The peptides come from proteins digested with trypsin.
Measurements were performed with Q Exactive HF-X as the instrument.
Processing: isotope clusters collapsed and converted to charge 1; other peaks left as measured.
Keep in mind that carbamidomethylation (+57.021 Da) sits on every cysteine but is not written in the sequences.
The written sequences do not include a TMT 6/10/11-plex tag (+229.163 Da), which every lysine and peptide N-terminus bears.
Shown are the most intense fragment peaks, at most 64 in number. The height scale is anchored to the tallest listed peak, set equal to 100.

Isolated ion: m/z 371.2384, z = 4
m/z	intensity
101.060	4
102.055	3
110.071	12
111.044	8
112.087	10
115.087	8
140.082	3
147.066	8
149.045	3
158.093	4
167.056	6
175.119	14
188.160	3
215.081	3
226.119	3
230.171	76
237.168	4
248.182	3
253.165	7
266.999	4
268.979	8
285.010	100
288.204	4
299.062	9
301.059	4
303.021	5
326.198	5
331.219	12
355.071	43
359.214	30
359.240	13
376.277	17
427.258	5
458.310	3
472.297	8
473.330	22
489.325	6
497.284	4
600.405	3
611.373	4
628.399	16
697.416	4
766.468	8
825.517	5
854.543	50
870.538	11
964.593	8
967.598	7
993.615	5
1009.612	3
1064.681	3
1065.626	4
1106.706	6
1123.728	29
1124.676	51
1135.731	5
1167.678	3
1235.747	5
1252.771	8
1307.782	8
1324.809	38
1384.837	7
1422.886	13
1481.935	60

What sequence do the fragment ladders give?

The precursor sits at m/z 371.2384 with charge 4+, so the neutral mass is 1480.924 Da.

y series from the C-terminal end, starting value H2O + H+ (19.018):
y1 376.277: +357.259 = K(+229.16)
y2 473.330: +97.053 = P
y ion 854.543: +381.213 = a gap (residues unknown)
y ion 1123.728: +269.185 = possibly L/I + R
From: last y ion; to: whole peptide (MH+); difference: 358.20 = E with the terminal +229.16

b series, N-terminal end first, starting from the mass of a proton (1.007):
b1 359.214: +358.207 = E with the terminal +229.16
b2 472.297: +113.083 = L/I
b3 628.399: +156.102 = R
b ion 1009.612: +381.213 = a gap (residues unknown)
(MH+ - H2O) less the final b ion: 454.31 = possibly K(+229.16) + P

Sequence with mass gaps: ELR<381.213>PK. Each L may be isoleucine.

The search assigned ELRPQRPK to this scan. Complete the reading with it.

The gap of 381.213 is PQR, calculated 381.212.
Calculated mass 1480.924 Da; observed 1480.924 Da.

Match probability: 0.99
Fragment ions: 102.055 is imm. E; 112.087 is imm. R-NH3; 230.171 is whole tag; 237.168 is y2^2+; 253.165 is y4^3+; 331.219 is a1; 359.214 is b1; 376.277 is y1; 427.258 is b5^2+; 472.297 is b2; 473.330 is y2; 600.405 is a3; 611.373 is b3-NH3; 628.399 is b3; 854.543 is y5; 993.615 is y6-NH3; 1009.612 is b6; 1106.706 is y7-NH3; 1123.728 is y7; 1481.935 is precursor